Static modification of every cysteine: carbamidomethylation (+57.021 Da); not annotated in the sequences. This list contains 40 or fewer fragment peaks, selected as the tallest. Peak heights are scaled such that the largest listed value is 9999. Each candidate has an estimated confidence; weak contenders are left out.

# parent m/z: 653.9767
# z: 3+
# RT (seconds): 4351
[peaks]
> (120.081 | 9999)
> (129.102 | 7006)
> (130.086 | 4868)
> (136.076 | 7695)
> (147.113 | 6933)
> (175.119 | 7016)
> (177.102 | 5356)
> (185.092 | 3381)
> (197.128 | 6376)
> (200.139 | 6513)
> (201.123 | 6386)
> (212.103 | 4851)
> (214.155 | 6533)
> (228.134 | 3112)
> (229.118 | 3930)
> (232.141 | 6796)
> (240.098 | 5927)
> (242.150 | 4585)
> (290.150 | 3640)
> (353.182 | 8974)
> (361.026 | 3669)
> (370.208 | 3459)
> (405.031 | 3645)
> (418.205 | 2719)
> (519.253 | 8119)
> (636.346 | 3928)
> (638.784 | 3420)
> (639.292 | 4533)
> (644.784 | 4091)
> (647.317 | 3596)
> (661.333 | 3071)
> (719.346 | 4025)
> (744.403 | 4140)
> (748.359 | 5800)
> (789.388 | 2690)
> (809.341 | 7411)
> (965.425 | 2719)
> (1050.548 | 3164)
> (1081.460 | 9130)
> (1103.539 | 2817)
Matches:
- [Acetyl]-ATQQQHDFTLTQTADGR, 0.30
Peak labels: 175.119 is y1 +R; 232.141 is y2 +G; 418.205 is y4 +AD; 519.253 is y5 +T; 647.317 is y6 +Q; 748.359 is y7 +T; 120.081 is imm F

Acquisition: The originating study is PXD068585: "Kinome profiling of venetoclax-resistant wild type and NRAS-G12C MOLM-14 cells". Sample origin: Homo sapiens. Digestion enzyme: trypsin. Data were collected with HCD fragmentation on Q Exactive HF.